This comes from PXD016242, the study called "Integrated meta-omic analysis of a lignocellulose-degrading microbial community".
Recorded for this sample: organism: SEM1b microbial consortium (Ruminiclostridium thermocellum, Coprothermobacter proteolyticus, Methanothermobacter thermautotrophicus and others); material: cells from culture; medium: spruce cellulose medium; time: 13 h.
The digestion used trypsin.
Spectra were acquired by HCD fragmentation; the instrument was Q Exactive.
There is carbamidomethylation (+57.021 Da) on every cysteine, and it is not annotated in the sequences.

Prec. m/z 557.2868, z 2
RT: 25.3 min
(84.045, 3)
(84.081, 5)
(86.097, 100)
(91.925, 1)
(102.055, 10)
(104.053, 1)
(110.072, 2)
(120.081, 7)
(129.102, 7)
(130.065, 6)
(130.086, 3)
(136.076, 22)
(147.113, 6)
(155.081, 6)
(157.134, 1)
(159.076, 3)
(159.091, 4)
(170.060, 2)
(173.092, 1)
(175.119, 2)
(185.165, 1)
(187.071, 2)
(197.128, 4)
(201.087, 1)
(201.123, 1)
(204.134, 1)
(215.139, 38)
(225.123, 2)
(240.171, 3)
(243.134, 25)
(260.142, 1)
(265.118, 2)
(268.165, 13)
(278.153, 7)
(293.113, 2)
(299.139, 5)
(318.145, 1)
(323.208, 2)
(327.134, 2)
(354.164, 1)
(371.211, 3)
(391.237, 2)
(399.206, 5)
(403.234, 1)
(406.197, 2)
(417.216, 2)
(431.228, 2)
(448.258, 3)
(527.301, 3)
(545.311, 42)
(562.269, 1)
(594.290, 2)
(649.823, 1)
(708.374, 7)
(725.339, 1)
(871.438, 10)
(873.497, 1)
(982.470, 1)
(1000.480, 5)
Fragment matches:
147.11 y1 +K
278.15 y2 +M
391.24 y3 +L
448.26 y4 +G
545.31 y5 +P
708.37 y6 +Y
871.44 y7 +Y
1000.48 y8 +E
243.13 b2 +IE
406.20 b3 +Y
129.10 y1-H2O
130.09 y1-NH3
260.14 y2-H2O
431.23 y4-NH3
982.47 y8-H2O
225.12 b2-H2O
215.14 a2
155.08 internal-PG
265.12 internal-EY-CO
268.17 internal-PGL
293.11 internal-EY
299.14 internal-YY-CO
318.15 internal-YPG
327.13 internal-YY
399.21 internal-PGLM
84.05 imm. E-H2O
84.08 imm. K-NH3
86.10 imm. L/I
102.06 imm. E
104.05 imm. M
136.08 imm. Y
Call: IEYYPGLMK
Chance of being right: 0.99
Modifications: none | Formula: C53H80N10O14S | Error: +1.3 ppm | Observed mass: 1112.559 Da | Peptide ends: one end was not made by the enzyme | Residues whose order the peaks leave open: none